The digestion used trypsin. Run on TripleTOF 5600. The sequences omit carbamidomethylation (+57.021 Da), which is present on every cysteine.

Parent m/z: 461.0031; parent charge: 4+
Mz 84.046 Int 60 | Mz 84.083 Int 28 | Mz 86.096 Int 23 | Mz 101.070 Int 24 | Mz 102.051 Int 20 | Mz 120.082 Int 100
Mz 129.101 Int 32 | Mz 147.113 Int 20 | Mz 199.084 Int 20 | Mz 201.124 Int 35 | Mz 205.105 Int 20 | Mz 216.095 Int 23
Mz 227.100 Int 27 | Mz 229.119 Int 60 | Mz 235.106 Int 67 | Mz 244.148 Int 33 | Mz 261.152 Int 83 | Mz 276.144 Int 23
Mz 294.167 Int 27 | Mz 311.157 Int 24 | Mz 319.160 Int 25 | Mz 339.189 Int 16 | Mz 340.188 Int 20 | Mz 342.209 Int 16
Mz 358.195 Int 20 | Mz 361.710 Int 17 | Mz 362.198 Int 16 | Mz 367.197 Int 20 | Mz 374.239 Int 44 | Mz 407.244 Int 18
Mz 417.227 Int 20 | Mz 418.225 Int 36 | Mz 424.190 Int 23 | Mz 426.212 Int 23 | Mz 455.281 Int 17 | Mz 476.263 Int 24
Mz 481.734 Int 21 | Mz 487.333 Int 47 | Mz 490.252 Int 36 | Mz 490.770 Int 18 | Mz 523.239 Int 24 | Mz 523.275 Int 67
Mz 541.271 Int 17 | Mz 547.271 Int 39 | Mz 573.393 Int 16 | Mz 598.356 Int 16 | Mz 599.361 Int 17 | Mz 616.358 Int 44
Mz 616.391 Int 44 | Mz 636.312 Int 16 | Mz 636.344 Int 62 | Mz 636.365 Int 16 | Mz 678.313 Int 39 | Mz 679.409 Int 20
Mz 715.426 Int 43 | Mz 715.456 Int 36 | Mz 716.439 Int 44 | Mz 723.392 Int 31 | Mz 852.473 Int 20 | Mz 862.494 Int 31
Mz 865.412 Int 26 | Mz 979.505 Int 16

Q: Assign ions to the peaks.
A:
120.082,imm(F)
261.152,y2
636.344,b6
487.333,y4
616.358,y5
374.239,y3
715.426,y6
490.252,b9^2
129.101,y1-18
723.392,b7
862.494,y7
101.070,imm(Q)
86.096,imm(L/I)
424.190,b4
481.734,b9-17^2
147.113,y1
455.281,int VELI
598.356,y5-18
979.505,b9
362.198,b7^2

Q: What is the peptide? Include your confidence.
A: TQHGVLSQQFVELINK, almost certain, 99%

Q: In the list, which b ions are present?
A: b4, b6, b7 and b9.